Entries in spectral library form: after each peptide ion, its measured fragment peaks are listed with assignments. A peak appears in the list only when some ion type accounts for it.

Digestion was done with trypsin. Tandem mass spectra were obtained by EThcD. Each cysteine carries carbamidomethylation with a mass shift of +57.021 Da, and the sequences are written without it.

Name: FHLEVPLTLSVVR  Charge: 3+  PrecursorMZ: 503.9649
175.118(11.6%) y1
258.168(10.4%) z2
274.186(9.6%) y2
287.189(11.5%) y5^2
337.712(19.8%) y6^2
362.195(9.1%) b6^2
373.254(9.6%) y3
415.245(13.4%) c3
418.736(8.9%) b7^2
442.781(15.4%) y8^2
444.269(26.6%) z4
460.287(37.2%) y4
469.261(27.9%) b8^2
497.960(100.0%) precursor-H2O^3
516.796(29.7%) b9-H2O^2
525.803(9.0%) b9^2
526.303(11.0%) b9^2 iso1
544.287(11.3%) c4
557.352(20.7%) z5
569.318(12.6%) b10^2
573.371(23.3%) y5
626.328(13.9%) b5
673.899(16.5%) z12^2
674.418(23.8%) y6
771.482(6.3%) z7
836.467(7.5%) b7
937.513(7.5%) b8
954.539(30.4%) c8
967.604(10.9%) z9
1067.622(42.5%) c9
1096.649(16.9%) z10
1347.797(10.2%) z12+H
1352.789(58.3%) c12
How sure: 99%

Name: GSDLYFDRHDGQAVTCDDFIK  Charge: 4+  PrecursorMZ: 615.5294
244.178(9.2%) z2
373.171(9.6%) b4
391.246(12.9%) z3
449.702(46.0%) y7^2
488.216(12.2%) b13^3
506.272(9.1%) z4
521.239(72.7%) b14^3
554.761(16.9%) c9^2
554.921(50.0%) b15^3
611.025(49.4%) precursor-H2O^4
611.276(70.7%) precursor-NH3^4
637.319(15.4%) y5
640.786(18.5%) c11^2
700.331(21.1%) c6
704.815(17.3%) c12^2
731.820(63.6%) b13^2
745.327(15.1%) z13^2
767.014(9.1%) z19^3
771.666(9.3%) b20^3
781.355(53.2%) b14^2
789.866(10.4%) c14^2
797.349(38.1%) y6
823.378(27.6%) z14^2
823.879(38.0%) z14^2 iso1
831.878(11.0%) b15^2
840.392(19.8%) c15^2
840.894(23.7%) c15^2 iso1
880.892(15.6%) z15^2
898.397(100.0%) y7
920.406(20.8%) c16^2
971.456(9.1%) c8
977.920(24.3%) c17^2
978.421(34.9%) c17^2 iso1
1035.433(36.9%) c18^2
1035.942(62.2%) c18^2 iso1
1092.499(14.0%) z18^2
1165.511(19.0%) c20^2
1166.010(42.5%) c20^2 iso1
1180.540(9.2%) z10
How sure: 99%